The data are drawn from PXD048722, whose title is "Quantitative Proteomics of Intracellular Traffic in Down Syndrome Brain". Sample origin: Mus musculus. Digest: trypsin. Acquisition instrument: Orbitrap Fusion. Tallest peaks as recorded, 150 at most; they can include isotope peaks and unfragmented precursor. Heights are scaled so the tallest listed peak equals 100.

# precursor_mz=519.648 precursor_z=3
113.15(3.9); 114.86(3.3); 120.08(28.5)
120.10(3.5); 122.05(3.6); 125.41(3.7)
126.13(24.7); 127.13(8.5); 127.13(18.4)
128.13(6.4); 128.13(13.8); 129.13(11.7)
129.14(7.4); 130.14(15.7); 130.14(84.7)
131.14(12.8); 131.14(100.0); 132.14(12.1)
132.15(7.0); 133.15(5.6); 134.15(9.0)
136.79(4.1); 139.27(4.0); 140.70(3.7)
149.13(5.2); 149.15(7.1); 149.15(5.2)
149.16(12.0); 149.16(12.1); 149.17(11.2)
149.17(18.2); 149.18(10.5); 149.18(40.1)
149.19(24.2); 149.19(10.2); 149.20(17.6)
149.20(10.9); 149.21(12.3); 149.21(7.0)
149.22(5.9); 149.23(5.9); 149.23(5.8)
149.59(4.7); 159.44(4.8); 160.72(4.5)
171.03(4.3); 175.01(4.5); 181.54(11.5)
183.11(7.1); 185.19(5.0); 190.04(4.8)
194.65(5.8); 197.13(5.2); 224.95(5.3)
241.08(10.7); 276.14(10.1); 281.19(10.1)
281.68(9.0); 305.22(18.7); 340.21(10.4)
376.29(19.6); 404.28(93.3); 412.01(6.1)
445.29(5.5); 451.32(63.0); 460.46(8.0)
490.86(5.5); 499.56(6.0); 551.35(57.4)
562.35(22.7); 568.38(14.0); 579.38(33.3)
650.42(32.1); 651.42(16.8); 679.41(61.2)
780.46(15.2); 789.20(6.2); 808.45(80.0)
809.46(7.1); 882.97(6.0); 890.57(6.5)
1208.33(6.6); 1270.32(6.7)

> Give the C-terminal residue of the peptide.
Lysine (K).

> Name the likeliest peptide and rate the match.
(tmtpro)-VFQEVAQK(tmtpro) (confidence 0.99)

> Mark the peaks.
451.32: y1, 579.38: y2, 650.42: y3, 404.28: b1, 551.35: b2, 679.41: b3, 808.45: b4, 562.35: y2-NH3, 281.68: y2-NH3++, 376.29: a1, 780.46: a4, 276.14: int(FQ), 120.08: Imm-F, 305.22: tag ion, 126.13: tag reporter, 127.13: tag reporter, 127.13: tag reporter, 128.13: tag reporter, 128.13: tag reporter, 129.13: tag reporter, 129.14: tag reporter, 130.14: tag reporter, 130.14: tag reporter, 131.14: tag reporter, 131.14: tag reporter, 132.14: tag reporter, 132.15: tag reporter, 133.15: tag reporter, 134.15: tag reporter, 651.42: y3 13C, 809.46: b4 13C

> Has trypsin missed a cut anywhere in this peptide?
There are none.

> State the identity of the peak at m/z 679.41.
m/z 679.41 is b3: the first 3 residues (VFQ), charge 1+.

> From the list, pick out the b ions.
b1, b2, b3 and b4.